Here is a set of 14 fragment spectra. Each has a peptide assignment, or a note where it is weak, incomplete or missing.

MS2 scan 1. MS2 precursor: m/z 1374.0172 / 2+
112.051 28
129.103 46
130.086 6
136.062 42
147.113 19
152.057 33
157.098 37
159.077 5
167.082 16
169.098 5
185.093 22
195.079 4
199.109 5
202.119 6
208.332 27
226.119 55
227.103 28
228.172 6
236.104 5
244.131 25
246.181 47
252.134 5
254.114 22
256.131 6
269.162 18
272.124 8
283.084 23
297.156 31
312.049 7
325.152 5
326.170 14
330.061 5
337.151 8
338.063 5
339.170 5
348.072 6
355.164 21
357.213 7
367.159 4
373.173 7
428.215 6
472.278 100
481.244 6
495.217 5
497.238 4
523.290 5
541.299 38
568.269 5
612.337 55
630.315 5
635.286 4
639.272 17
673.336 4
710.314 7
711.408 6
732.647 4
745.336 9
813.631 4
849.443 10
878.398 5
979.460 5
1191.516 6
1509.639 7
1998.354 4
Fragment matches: -
Ranked matches: no peptide assigned

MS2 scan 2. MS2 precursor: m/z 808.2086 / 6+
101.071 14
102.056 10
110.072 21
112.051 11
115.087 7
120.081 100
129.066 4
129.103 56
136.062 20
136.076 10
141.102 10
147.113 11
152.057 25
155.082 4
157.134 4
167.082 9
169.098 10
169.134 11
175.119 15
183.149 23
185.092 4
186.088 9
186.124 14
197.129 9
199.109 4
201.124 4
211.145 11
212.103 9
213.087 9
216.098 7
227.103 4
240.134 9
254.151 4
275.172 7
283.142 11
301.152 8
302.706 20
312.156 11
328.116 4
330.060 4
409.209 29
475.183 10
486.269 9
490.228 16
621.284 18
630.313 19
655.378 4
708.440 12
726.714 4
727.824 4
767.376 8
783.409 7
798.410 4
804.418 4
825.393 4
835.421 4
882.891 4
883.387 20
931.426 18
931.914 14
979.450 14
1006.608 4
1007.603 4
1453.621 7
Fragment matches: -
Ranked matches: no confident match

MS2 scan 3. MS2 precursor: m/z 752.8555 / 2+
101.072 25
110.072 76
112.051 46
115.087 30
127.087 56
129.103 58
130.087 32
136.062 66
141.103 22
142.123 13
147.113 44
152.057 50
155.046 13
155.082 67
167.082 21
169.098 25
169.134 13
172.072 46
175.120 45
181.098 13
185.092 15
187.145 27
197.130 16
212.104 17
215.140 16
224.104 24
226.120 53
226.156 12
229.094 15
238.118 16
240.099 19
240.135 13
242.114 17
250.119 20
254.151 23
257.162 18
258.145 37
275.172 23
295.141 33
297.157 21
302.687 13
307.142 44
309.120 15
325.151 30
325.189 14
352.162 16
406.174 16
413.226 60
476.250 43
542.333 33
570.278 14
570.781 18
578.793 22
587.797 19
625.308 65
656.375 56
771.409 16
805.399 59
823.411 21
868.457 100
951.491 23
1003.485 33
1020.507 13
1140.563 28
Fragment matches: y1 147.113, y2 275.172, y5 542.333, y7 656.375, y8 771.409, y9 868.457, b2 215.140, y1-H2O 129.103, y1-NH3 130.087, y2-H2O 257.162, y2-NH3 258.145, y10-H3PO4 951.491, y10-H3PO4^2 476.250, b2-H2O 197.130, b3-H2O 254.151, a2 187.145, internal GGP 212.104, internal GPS-H2O 224.104, internal GPS 242.114, internal GPGL 325.189, Imm-Q 101.072
Ranked matches:
1. LTGPST(ph)PDGGPGLQK [probable]
PTMs: phosphorylation on T6 | Chemical formula: C61H102N17O25P | Cleavages seen: 7 of 14

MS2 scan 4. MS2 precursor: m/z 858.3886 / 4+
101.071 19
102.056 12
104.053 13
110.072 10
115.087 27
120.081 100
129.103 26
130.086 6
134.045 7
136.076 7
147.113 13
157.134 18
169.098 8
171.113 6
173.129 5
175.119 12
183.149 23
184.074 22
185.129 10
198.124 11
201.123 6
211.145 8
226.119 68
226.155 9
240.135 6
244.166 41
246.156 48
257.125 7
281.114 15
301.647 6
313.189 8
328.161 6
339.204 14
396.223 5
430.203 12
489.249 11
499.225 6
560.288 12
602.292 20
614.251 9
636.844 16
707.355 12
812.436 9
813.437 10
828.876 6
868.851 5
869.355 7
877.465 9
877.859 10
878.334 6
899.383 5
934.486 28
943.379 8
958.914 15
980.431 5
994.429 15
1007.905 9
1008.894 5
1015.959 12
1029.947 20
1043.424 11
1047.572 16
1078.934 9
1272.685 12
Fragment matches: -
Ranked matches: no reliable match

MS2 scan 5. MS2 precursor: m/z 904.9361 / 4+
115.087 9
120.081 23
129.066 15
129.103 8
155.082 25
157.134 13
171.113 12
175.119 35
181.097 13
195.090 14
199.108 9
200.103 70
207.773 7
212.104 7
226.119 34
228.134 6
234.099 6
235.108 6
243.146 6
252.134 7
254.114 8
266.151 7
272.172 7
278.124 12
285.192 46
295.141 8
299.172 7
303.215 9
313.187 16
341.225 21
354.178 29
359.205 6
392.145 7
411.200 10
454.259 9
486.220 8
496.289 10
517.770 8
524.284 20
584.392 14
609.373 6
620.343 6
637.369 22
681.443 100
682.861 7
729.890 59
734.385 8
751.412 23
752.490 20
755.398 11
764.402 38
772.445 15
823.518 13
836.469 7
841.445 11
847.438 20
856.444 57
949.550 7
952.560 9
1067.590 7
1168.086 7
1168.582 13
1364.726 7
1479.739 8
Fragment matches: -
Ranked matches: not identified

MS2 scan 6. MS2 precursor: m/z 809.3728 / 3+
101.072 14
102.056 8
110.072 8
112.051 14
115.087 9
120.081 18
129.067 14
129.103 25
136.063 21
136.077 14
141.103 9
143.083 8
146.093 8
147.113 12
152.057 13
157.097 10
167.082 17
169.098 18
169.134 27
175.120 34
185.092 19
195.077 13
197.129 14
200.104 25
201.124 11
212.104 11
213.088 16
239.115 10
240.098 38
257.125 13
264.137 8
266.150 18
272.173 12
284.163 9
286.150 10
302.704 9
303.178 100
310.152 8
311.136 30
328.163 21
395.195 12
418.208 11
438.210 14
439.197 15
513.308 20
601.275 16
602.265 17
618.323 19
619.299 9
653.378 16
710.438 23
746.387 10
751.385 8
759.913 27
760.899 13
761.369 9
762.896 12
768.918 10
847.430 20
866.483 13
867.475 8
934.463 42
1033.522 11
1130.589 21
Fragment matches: -
Ranked matches: unidentified

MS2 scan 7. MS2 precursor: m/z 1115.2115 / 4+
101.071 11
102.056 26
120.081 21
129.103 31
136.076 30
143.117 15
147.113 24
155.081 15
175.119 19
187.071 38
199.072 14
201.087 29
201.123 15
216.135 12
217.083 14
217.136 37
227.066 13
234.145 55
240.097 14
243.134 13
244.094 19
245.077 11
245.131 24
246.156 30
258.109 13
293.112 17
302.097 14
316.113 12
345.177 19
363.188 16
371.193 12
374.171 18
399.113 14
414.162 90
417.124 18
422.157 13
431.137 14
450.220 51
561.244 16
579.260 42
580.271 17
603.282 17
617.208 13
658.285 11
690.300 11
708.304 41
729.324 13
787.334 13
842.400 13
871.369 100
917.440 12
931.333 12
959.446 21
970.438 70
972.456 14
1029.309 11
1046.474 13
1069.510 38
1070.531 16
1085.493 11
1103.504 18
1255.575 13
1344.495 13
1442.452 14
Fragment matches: -
Ranked matches: no reliable match

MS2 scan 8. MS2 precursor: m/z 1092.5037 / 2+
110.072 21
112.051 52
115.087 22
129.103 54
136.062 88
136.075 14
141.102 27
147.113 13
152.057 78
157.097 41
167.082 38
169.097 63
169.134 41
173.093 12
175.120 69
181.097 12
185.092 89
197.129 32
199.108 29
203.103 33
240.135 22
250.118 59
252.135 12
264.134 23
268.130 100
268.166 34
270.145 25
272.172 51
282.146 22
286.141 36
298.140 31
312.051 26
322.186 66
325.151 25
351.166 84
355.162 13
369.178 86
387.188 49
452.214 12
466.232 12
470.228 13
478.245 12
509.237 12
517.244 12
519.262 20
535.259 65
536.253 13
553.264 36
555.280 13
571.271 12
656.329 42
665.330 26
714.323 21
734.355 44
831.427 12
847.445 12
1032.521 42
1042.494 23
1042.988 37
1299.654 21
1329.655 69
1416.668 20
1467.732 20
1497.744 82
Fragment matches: y1 175.120, y2 322.186, y13^2 714.323, b2 203.103, b4 387.188, y4-H3PO4 478.245, y5-H3PO4 535.259, y7-H3PO4 734.355, y8-H3PO4 847.445, y10-H3PO4 1032.521, y13-H3PO4 1329.655, y13-H3PO4^2 665.330, y15-H3PO4 1497.744, b2-H2O 185.092, b3-H2O 282.146, b4-H2O 369.178, b5-H2O 470.228, b6-H2O 571.271, internal APA 240.135, internal TPA-H2O 252.135, internal TPS-H2O 268.130, internal TPA 270.145, internal TPS 286.141, internal PAE 298.140, internal PAEG 355.162, internal PAPAE 466.232, internal PSTTPA 555.280, y5-H3PO4 M+1 536.253
Ranked matches:
1. TTPSTTPAPAEGQIAQGSS(ph)FR [favoured]
2. TTPSTTPAPAEGQIAQGS(ph)SFR [outside chance]

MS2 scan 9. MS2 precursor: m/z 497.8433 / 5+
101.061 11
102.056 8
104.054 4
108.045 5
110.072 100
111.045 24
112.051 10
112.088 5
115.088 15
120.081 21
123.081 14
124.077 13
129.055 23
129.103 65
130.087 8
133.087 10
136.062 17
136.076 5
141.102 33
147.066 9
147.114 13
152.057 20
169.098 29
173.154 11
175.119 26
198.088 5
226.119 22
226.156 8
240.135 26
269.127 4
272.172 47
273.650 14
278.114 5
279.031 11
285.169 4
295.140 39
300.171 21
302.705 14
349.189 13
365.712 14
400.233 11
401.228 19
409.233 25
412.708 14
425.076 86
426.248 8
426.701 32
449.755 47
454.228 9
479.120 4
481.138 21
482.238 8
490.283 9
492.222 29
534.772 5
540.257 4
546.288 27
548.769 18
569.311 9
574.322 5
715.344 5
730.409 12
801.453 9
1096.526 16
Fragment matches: y1 175.119, y2 272.172, y3 409.233, y4 546.288, y4^2 273.650, y6 730.409, y6^2 365.712, y7 801.453, y7^2 401.228, y8^2 449.755, y8^3 300.171, b6 715.344, b7^2 426.701, b8^2 492.222, b9 1096.526, b9^2 548.769, b2-H2O 226.119, b4-H2O 482.238, b9-NH3^2 540.257, internal PA-CO 141.102, internal PA 169.098, internal PAA 240.135, internal PAALH 490.283, Imm-M 104.054, Imm-H 110.072, Imm-R-NH3 112.088
Ranked matches:
1. KDQQSQHMIPQS(ph)VPAALHHPR [secure]
PTMs: phosphorylation on S12 | Chemical formula: C103H166N35O33PS | Cleavages seen: 11 of 20

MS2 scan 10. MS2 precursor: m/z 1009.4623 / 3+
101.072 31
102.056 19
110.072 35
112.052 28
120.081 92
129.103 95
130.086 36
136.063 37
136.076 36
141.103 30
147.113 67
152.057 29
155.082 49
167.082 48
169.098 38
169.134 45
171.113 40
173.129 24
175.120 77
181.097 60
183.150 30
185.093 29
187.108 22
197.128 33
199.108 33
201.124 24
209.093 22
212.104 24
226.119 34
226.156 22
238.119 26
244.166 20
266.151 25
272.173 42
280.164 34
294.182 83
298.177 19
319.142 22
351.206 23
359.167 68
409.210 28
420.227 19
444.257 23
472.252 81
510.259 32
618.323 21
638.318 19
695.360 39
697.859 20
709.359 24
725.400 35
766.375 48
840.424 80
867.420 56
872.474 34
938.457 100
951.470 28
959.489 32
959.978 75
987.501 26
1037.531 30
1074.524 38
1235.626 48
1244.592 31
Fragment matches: -
Ranked matches: unassigned

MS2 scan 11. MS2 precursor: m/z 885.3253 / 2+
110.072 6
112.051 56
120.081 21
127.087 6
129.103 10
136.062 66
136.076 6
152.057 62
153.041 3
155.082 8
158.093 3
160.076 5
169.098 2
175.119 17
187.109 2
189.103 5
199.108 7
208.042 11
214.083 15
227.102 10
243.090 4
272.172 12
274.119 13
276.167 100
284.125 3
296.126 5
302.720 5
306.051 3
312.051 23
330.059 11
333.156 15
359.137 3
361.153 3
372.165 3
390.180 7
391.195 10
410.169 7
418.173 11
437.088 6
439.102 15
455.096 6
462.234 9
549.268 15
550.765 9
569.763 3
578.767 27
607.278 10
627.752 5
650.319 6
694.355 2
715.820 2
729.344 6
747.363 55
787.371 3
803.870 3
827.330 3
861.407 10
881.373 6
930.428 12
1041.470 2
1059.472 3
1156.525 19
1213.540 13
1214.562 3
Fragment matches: y1 175.119, y2 276.167, y3 391.195, y4 462.234, y5 549.268, y6 650.319, y7 747.363, y8 861.407, y11^2 627.752, y1-NH3 158.093, y7-H2O 729.344, y9-H3PO4 930.428, y10-H3PO4 1059.472, y11-H3PO4 1156.525, y11-H3PO4^2 578.767, y12-H3PO4 1213.540, y12-H3PO4^2 607.278, b3-H3PO4 214.083, b4-H3PO4 361.153, b5-H3PO4 418.173, internal GP-CO 127.087, internal GP 155.082, internal PT 199.108, internal PE 227.102, internal GPE 284.125, Imm-F 120.081, y12-H3PO4 M+1 1214.562
Ranked matches:
1. SGS(ph)FGPES(ph)NPTSADTR [probable]
2. S(ph)GSFGPES(ph)NPTSADTR [outside chance]
PTMs: phosphorylation on S3 and phosphorylation on S8 | Chemical formula: C65H102N20O34P2 | Cleavages seen: 9 of 15

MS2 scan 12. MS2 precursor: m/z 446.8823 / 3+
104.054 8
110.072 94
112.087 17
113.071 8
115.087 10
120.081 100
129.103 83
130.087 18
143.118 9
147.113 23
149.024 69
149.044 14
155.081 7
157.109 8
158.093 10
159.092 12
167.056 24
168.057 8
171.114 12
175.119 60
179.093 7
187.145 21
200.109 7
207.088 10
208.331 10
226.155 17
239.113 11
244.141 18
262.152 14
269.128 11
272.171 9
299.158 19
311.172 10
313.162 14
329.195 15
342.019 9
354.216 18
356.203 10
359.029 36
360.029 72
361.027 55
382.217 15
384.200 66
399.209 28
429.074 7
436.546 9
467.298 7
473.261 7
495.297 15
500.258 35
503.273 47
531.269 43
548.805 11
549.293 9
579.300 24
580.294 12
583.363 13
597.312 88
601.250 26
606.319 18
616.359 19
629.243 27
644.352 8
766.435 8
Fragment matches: y1 175.119, y2 262.152, y3 399.209, y3^2 200.109, y4 500.258, y5 597.312, y5^2 299.158, b2 244.141, b5 629.243, y1-H2O 157.109, y1-NH3 158.093, y5-H2O 579.300, b3-H3PO4 313.162, b4-H3PO4 384.200, b5-H3PO4 531.269, b6-H3PO4 644.352, a5 601.250, internal TH 239.113, Imm-H 110.072, Imm-R-NH3 112.087, Imm-F 120.081, y5-H2O M+1 580.294
Ranked matches:
1. RSS(ph)AFLPTHSR [probable]
2. RS(ph)SAFLPTHSR [outside chance]
PTMs: phosphorylation on S3 | Chemical formula: C54H88N19O19P | Cleavages seen: 7 of 10

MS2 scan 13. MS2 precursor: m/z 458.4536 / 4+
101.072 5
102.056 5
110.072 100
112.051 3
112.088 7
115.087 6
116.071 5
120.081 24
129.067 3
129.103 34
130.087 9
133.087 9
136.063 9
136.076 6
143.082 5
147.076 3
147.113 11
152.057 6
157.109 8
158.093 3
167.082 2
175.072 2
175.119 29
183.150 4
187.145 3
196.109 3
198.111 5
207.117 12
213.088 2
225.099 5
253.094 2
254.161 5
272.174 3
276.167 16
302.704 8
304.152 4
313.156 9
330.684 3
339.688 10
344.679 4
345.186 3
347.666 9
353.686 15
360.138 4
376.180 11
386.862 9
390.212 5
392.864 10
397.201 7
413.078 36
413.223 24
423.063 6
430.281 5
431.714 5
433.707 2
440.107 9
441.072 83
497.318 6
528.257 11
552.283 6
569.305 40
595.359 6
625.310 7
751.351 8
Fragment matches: -
Ranked matches: no peptide assigned

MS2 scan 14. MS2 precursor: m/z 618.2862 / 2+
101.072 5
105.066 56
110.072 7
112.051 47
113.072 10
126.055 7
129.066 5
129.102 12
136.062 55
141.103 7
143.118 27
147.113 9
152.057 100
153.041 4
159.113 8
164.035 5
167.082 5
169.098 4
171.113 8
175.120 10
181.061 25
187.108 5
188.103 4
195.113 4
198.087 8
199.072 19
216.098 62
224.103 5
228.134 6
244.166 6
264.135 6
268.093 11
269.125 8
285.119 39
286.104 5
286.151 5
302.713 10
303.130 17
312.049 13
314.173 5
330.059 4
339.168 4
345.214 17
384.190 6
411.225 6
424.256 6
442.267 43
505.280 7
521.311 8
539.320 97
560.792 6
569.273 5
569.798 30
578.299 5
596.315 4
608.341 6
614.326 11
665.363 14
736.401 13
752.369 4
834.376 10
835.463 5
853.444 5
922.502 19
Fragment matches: y1 147.113, y3 345.214, y4 442.267, y5 539.320, y8 834.376, b2 216.098, b3 303.130, y1-H2O 129.102, y4-H2O 424.256, y5-H2O 521.311, y6-H3PO4 608.341, y7-H3PO4 665.363, y8-H3PO4 736.401, y9-H3PO4 835.463, y10-H3PO4 922.502, b2-H2O 198.087, b2-NH3 199.072, b3-H2O 285.119, b3-NH3 286.104, b4-H2O 384.190, a2 188.103, internal AG 129.066, internal VA-CO 143.118, internal SV-CO 159.113, internal SV-H2O 169.098, internal VA 171.113, internal SV 187.108, internal PP 195.113, internal VAG 228.134, Imm-Q 101.072
Ranked matches:
1. SQSVAGS(ph)PPPTK [secure]
PTMs: phosphorylation on S7 | Chemical formula: C49H83N14O21P | Cleavages seen: 7 of 11

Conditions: Biological source: Neurospora crassa. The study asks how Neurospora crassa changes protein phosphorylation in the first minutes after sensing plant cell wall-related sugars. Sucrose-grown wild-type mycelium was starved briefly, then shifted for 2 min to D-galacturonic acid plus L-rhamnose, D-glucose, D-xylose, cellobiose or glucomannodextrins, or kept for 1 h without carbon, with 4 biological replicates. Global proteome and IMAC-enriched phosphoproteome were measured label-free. What were the spectra measured on? Q Exactive.